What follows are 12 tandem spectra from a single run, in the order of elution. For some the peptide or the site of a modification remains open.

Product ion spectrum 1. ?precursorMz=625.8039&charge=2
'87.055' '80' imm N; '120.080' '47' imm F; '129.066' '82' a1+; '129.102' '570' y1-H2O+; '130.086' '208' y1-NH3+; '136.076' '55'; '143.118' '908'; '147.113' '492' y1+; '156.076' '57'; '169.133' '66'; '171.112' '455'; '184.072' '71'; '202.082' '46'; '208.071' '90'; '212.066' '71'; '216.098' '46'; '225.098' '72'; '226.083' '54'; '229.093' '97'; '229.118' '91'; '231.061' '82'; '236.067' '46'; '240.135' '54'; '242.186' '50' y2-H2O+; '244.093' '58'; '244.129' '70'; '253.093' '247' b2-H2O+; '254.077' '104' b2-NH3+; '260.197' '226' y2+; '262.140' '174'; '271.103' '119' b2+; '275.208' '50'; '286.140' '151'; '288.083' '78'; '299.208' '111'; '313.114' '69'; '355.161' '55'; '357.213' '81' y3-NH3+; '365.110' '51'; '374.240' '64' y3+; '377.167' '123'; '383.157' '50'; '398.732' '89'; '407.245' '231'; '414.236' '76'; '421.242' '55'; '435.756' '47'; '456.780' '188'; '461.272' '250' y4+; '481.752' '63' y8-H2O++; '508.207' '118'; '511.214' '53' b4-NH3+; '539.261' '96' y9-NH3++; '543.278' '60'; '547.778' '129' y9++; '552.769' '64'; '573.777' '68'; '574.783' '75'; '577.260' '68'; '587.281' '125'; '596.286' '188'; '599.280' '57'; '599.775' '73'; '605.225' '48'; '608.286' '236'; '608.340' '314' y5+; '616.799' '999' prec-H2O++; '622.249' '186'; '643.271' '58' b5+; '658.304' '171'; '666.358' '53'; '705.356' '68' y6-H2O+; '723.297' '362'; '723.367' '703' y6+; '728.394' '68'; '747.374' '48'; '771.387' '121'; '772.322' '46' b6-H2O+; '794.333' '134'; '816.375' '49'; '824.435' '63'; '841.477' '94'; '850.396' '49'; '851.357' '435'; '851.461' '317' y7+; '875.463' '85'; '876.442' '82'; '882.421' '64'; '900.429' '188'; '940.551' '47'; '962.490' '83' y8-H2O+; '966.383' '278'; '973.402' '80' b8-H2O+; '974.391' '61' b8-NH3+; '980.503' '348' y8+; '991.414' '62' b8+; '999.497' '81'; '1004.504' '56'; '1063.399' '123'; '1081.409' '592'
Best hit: [Acetyl]-NNEKDFSNLK
Estimated confidence: probable, 90%
Alternative assignments: nothing close

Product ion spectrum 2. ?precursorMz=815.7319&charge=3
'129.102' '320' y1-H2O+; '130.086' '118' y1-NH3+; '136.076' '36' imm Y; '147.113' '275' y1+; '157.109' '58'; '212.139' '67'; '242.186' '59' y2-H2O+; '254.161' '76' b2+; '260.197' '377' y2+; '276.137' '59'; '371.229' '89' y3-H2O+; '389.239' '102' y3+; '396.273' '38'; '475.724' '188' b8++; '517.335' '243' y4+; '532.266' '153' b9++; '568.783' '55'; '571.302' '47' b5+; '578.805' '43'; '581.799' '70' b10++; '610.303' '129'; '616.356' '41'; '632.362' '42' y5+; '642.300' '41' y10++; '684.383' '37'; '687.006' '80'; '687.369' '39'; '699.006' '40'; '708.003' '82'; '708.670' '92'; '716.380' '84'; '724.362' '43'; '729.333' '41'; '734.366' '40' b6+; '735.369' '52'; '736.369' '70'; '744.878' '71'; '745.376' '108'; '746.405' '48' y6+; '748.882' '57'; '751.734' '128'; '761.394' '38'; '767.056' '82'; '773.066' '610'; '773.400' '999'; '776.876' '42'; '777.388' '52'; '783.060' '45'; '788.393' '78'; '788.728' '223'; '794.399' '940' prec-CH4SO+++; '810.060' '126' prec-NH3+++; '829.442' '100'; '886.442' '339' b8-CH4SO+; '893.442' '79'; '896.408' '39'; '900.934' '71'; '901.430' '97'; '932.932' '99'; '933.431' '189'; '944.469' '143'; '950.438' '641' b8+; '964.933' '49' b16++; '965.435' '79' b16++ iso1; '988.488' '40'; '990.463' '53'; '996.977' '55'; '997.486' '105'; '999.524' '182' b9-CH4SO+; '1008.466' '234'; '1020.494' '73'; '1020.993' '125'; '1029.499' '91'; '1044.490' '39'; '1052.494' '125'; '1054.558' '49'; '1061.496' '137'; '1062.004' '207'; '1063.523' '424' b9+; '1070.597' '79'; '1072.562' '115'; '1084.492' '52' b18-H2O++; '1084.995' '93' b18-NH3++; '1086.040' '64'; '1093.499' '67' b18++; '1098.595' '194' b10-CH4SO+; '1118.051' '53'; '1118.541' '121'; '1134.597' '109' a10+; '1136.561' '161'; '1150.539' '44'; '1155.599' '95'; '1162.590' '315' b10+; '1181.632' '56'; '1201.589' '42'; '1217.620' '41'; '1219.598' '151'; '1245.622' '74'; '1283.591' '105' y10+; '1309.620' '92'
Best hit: RPGLM[Oxidation]YTDLVMKDM[Dioxidation]NDKEIK
Estimated confidence: uncertain, 45%
Alternative assignments: RPGLM[Oxidation]YTDLVM[Dioxidation]KDMNDKEIK (uncertain, 40%); something unlisted (outside chance, 15%)
The site of the modification is ambiguous.

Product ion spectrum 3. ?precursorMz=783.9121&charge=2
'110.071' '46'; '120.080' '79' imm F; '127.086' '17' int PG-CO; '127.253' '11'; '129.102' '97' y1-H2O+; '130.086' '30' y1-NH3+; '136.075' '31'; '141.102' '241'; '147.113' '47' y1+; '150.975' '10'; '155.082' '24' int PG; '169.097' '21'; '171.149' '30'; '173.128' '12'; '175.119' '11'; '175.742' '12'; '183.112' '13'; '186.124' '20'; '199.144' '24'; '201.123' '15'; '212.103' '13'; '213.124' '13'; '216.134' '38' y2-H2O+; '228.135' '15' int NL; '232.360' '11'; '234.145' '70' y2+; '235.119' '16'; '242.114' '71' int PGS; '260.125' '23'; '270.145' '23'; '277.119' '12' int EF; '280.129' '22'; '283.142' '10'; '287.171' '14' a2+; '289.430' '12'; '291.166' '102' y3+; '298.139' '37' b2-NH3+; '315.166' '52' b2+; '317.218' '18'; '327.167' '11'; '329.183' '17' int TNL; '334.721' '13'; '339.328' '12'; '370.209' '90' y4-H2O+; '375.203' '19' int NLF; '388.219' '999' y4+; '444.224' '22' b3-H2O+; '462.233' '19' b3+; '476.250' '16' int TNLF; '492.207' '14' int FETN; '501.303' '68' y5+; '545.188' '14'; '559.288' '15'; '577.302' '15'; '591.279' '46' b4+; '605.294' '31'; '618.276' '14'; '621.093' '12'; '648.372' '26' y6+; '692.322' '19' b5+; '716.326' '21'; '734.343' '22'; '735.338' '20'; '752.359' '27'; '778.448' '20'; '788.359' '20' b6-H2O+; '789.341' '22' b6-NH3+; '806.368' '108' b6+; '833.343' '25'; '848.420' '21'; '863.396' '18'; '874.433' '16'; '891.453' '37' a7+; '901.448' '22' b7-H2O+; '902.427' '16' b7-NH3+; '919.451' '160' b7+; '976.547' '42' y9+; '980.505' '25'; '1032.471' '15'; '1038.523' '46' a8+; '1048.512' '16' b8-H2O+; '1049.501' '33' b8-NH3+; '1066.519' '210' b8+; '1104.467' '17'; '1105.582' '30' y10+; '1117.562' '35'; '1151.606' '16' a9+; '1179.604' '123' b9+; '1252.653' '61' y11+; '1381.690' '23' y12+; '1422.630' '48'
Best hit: K[Carbamidomethyl]EFETNLFIPGSK
Estimated confidence: favoured, 75%
Alternative assignments: [Carbamidomethyl]-KEFETNLFIPGSK (outside chance, 15%)
The site of the modification is ambiguous.

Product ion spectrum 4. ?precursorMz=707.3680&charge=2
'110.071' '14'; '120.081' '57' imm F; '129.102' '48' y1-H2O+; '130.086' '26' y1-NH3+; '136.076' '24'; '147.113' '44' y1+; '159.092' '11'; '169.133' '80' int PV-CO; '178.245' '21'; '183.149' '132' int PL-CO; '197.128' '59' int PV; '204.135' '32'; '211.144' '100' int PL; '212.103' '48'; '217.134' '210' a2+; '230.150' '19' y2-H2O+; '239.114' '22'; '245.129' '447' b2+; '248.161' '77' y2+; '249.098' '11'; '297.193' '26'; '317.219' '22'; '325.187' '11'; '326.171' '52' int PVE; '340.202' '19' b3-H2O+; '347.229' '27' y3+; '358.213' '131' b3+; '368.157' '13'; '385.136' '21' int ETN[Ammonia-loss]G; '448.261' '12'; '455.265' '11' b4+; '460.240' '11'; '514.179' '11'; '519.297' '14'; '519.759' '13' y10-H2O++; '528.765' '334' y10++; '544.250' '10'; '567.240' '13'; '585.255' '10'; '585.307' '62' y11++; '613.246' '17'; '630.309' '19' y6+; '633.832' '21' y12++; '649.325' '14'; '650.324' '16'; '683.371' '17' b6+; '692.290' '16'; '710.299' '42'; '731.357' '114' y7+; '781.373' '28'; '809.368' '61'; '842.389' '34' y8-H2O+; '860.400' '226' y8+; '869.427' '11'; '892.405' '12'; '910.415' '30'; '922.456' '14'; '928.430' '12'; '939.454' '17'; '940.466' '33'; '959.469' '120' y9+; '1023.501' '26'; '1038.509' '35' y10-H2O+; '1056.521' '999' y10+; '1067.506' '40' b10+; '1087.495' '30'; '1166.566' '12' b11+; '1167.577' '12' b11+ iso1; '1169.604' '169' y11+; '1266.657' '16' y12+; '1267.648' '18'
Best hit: FPLPVETN[Ammonia-loss]GEVTK
Estimated confidence: favoured, 70%
Alternative assignments: something unlisted (outside chance, 30%)

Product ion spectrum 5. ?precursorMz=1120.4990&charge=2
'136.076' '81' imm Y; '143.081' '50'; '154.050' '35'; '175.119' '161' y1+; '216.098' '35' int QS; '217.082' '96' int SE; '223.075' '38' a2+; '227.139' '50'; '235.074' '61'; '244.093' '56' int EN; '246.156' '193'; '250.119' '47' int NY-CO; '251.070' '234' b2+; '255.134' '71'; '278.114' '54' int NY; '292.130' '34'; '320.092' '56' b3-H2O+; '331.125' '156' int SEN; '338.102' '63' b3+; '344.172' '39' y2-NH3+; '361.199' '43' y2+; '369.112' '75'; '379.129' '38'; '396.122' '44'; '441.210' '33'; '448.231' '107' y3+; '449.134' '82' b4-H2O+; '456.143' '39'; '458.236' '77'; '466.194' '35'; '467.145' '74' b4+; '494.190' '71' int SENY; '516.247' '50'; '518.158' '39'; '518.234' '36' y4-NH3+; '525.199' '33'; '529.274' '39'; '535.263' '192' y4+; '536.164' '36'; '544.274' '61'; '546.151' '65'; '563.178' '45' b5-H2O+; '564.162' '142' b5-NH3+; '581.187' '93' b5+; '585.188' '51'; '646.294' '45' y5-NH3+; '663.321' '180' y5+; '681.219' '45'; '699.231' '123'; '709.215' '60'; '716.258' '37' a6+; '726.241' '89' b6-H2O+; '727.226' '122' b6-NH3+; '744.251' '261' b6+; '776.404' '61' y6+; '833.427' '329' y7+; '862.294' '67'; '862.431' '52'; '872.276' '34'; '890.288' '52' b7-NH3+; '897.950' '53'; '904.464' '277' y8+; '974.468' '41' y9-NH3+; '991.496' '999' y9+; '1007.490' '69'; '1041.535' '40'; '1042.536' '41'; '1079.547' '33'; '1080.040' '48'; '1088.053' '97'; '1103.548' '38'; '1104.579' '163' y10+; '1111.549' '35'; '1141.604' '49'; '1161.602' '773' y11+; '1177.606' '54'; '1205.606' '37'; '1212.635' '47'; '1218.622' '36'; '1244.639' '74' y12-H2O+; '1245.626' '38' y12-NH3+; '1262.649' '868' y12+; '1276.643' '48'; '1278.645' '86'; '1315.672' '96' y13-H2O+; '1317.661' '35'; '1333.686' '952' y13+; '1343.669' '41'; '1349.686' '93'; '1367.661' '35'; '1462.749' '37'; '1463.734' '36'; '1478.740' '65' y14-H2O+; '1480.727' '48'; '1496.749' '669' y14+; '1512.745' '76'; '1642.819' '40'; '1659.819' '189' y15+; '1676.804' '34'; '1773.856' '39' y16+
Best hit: SM[Dioxidation]SENYYATGLSAGIQSSWR
Estimated confidence: uncertain, 45%
Alternative assignments: SM[Dioxidation]SENYYATGISAGIQSSWR (uncertain, 45%)
Leucine and isoleucine cannot be told apart here.

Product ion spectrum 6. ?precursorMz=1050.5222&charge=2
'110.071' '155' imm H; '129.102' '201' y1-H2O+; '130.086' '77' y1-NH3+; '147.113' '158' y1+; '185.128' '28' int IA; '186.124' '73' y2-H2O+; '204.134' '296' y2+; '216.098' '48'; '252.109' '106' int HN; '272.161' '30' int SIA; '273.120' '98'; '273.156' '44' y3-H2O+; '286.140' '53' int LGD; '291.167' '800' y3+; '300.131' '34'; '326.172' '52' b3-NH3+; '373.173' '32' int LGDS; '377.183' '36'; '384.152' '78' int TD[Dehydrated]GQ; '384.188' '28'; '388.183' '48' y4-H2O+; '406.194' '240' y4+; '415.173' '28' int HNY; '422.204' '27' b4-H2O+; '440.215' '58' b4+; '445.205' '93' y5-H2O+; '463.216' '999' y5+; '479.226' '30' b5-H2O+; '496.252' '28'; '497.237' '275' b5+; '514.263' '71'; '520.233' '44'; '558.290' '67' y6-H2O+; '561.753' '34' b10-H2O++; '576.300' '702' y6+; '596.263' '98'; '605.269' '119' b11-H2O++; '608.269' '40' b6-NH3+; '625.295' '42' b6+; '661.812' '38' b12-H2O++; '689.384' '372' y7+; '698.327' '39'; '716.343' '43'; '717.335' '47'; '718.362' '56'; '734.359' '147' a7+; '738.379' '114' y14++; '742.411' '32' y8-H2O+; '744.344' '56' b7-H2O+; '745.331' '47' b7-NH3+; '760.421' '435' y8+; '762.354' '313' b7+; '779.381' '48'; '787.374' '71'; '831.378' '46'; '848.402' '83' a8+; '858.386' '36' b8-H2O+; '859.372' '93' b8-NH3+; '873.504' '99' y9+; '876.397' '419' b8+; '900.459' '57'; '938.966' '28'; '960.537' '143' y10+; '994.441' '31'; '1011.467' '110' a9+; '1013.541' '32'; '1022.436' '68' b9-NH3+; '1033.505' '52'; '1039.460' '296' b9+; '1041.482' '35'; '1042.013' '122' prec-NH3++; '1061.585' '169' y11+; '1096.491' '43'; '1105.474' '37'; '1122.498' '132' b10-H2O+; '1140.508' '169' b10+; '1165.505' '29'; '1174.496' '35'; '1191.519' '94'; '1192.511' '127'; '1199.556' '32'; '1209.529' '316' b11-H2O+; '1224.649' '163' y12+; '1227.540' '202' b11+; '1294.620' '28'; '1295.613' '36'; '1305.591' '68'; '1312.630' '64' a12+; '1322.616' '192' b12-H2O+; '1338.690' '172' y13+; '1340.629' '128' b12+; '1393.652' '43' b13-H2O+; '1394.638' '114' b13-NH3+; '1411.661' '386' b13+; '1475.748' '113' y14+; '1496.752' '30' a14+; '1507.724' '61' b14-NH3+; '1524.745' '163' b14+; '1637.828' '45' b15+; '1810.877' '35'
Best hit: QLTD[Dehydrated]GQHNYTSIALLGDSGK
Estimated confidence: probable, 90%
Alternative assignments: nothing close

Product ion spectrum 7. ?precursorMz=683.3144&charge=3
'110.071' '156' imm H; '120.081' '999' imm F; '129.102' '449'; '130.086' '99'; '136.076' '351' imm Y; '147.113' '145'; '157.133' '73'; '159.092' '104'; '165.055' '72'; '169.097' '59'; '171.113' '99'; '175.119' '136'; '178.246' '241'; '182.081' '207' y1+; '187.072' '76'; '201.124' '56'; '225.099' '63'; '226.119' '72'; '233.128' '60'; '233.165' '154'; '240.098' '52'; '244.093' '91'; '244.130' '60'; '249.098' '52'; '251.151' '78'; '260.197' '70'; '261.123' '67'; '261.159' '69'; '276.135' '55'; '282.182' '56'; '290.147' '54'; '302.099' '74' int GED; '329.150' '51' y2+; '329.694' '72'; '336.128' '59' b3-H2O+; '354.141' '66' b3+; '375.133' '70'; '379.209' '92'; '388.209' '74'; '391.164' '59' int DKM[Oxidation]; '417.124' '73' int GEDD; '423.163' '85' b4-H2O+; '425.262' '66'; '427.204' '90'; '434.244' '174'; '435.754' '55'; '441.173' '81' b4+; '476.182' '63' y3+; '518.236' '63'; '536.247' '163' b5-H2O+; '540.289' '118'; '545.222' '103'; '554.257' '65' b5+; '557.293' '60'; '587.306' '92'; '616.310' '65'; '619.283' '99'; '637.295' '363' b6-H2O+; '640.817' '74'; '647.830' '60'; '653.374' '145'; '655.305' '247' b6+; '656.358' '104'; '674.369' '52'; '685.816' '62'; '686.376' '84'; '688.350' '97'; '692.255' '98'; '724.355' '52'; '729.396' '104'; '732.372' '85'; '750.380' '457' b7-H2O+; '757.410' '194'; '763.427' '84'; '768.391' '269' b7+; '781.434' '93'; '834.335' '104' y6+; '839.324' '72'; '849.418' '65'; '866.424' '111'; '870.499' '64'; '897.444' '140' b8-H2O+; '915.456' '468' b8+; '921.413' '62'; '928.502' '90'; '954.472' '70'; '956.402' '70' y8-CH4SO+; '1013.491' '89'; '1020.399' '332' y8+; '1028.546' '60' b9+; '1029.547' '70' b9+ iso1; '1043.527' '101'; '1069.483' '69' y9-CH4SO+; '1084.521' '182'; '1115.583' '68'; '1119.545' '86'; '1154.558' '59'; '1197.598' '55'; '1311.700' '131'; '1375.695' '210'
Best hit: ESHSITIFIGEDDKM[Oxidation]FY
Estimated confidence: secure, 99%
Alternative assignments: nothing close

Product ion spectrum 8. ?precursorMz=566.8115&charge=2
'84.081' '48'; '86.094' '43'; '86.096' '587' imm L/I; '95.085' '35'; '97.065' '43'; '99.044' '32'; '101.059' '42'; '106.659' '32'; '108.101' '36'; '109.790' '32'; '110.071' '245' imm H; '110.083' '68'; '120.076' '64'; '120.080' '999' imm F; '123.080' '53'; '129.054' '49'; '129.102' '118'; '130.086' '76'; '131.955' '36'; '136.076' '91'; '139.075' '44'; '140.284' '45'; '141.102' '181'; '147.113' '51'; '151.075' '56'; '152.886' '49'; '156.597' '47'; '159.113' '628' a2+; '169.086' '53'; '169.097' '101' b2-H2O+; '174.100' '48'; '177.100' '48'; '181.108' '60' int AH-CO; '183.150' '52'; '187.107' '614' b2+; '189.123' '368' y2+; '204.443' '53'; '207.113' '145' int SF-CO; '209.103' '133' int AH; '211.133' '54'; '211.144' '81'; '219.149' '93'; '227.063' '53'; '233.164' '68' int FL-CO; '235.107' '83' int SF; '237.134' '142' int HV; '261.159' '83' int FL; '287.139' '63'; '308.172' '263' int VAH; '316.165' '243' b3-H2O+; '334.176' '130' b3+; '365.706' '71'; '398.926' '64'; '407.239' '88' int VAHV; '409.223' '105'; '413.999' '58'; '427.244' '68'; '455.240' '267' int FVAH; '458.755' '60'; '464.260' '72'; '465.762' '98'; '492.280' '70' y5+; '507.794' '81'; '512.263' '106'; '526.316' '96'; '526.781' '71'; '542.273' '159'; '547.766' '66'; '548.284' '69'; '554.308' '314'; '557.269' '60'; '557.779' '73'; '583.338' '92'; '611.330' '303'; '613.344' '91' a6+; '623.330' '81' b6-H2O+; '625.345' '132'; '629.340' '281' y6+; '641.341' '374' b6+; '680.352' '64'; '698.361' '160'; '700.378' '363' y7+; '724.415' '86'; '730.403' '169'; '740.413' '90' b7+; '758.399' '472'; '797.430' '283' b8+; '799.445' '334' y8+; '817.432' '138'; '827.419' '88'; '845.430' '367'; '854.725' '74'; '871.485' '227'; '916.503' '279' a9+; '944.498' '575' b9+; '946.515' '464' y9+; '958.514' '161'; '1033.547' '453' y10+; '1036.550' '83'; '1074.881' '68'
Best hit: VSFVAHVGFLG
Estimated confidence: secure, 99%
Alternative assignments: nothing close

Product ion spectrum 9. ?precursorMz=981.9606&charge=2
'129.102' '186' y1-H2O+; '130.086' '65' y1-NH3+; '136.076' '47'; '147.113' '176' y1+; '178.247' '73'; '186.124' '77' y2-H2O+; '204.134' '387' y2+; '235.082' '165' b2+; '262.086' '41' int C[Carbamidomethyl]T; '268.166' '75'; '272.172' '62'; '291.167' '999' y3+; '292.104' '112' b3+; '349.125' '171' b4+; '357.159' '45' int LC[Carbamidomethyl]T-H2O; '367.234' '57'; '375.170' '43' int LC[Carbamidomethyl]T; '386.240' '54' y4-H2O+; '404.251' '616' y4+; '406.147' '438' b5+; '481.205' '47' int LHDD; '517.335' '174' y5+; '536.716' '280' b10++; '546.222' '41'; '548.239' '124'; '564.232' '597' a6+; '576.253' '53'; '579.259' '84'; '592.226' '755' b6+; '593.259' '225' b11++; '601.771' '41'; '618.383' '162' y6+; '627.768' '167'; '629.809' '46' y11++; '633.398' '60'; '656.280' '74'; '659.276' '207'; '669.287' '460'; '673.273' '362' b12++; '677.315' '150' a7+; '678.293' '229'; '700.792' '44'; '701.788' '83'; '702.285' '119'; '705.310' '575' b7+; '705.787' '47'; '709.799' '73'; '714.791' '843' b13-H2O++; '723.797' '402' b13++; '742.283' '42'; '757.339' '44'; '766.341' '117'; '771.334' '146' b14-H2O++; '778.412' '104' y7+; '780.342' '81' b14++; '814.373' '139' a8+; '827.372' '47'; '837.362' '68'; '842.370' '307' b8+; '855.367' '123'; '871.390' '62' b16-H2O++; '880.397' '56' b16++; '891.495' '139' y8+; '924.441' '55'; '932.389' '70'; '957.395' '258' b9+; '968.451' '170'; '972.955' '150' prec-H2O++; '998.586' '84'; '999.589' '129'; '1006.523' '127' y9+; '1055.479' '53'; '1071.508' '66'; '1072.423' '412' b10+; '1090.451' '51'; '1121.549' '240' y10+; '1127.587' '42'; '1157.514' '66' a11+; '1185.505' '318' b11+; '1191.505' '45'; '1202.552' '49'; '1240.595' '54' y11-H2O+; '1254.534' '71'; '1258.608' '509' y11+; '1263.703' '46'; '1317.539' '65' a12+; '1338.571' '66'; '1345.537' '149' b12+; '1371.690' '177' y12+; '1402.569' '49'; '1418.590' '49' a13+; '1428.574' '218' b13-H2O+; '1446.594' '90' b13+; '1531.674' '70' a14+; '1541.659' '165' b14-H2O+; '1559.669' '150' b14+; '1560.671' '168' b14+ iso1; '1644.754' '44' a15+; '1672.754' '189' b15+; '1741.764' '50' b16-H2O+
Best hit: HN[Ammonia-loss]GGGWLHDDLC[Carbamidomethyl]TLLSGK
Estimated confidence: favoured, 70%
Alternative assignments: something unlisted (outside chance, 30%)

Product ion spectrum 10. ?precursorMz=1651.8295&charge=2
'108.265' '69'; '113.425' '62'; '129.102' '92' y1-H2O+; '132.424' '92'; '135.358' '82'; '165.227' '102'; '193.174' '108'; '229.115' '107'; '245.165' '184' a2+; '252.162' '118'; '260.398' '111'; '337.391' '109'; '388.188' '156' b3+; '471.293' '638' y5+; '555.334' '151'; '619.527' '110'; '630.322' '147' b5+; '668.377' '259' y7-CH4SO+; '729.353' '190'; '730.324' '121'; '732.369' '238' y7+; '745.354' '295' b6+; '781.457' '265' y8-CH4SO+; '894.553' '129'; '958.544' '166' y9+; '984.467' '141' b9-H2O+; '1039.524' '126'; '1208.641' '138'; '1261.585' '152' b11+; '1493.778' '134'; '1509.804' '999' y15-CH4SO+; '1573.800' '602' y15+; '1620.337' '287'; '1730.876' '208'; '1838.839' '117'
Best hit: [Delta:H(2)C(2)]-VFDKNDGVTMQIGQAVPGFNEALLNM[Oxidation]PVGAK
Estimated confidence: uncertain, 40%
Alternative assignments: something unlisted (uncertain, 60%)

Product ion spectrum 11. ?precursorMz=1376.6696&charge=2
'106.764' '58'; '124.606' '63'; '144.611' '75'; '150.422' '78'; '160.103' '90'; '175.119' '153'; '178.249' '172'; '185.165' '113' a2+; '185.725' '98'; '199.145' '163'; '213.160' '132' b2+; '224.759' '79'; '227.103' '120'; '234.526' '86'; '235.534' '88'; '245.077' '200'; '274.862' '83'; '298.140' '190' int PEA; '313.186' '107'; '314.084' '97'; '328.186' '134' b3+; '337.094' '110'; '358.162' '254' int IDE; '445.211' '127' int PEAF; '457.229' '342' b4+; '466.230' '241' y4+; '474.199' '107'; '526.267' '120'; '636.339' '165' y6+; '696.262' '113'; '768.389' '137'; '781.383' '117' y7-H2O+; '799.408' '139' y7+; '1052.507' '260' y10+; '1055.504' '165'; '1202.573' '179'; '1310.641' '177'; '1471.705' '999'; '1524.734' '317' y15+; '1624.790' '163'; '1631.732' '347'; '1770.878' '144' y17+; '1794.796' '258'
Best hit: VIDEIDPEAFVSQSAVN[Ammonia-loss]GVYGIGFDK
Estimated confidence: outside chance, 35%
Alternative assignments: something unlisted (favoured, 65%)

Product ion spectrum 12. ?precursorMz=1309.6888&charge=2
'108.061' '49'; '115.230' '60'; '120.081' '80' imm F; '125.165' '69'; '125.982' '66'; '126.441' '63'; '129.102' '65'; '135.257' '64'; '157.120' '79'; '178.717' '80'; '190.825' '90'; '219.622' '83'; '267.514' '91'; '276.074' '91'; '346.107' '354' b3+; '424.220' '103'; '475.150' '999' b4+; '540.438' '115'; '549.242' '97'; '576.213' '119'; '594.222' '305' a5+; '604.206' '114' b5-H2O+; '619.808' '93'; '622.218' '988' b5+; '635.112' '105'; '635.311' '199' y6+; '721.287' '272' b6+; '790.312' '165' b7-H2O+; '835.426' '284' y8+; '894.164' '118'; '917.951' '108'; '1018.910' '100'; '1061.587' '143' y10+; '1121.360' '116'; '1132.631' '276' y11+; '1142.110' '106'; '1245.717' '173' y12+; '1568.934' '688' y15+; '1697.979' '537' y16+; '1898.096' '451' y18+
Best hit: [Acetyl]-MGDEFVSIEPLLLALLTVNSTASR
Estimated confidence: uncertain, 40%
Alternative assignments: something unlisted (uncertain, 60%)

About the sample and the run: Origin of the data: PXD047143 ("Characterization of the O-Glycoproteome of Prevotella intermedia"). Origin (species): Prevotella intermedia ATCC 25611 = DSM 20706. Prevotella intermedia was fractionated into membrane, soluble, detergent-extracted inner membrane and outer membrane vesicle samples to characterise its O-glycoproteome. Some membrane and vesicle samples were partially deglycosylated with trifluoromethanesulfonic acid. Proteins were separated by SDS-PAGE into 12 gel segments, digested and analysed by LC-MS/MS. Sample conditions: strain: ATCC 25611. Proteins were digested with trypsin. Data were collected on Orbitrap Fusion Lumos.